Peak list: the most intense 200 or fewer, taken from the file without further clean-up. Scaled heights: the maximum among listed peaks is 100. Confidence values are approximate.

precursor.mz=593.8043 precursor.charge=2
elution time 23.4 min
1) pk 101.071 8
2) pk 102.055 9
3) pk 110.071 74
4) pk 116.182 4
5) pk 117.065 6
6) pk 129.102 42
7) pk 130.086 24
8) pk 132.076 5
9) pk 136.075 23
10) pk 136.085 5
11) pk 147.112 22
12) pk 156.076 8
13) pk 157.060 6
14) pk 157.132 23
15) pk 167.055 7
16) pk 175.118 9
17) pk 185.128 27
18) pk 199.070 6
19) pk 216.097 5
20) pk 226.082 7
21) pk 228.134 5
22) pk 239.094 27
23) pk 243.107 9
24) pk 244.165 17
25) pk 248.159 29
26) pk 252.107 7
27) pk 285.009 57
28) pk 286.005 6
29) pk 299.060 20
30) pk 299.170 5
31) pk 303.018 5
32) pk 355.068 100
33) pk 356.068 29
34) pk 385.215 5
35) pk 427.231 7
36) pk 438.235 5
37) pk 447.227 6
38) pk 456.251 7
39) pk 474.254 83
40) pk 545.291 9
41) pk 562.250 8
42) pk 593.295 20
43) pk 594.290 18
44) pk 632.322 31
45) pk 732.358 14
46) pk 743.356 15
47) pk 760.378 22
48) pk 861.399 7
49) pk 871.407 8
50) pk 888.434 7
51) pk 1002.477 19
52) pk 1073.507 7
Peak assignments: 474.254 [y4], 129.102 [y1-H2O], 632.322 [y6], 248.159 [y2], 185.128 [b2], 130.086 [y1-NH3], 157.132 [a2], 760.378 [y7], 147.112 [y1], 1002.477 [y9], 743.356 [y7-NH3], 102.055 [imm(E)], 545.291 [y5], 101.071 [imm(Q)], 871.407 [y8-NH3], 888.434 [y8], 427.231 [b4], 1073.507 [y10], 299.170 [b3]
Shortlist:
1. LANQQSAPETK (very strong, 99%)
Mods: none; Bonds covered: 9 of 10; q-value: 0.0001; Protein match: Probable lipopolysaccharide assembly protein A (lapA, Q9KQT5); Position in protein: 79-89; Species: Vibrio cholerae

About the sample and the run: This sample is of Vibrio cholerae O1 biovar El Tor str. N16961 origin. Conditions of this sample: material: cell lysate immunoprecipitate; genotype: wild type with SPA-tagged vcdP over-expression plasmid; treatment: anti-FLAG pull-down; medium: LB; time: mid-log phase. Proteins were cut into peptides with trypsin. The peptide ions were fragmented by HCD; the mass spectrometer was Q Exactive Plus.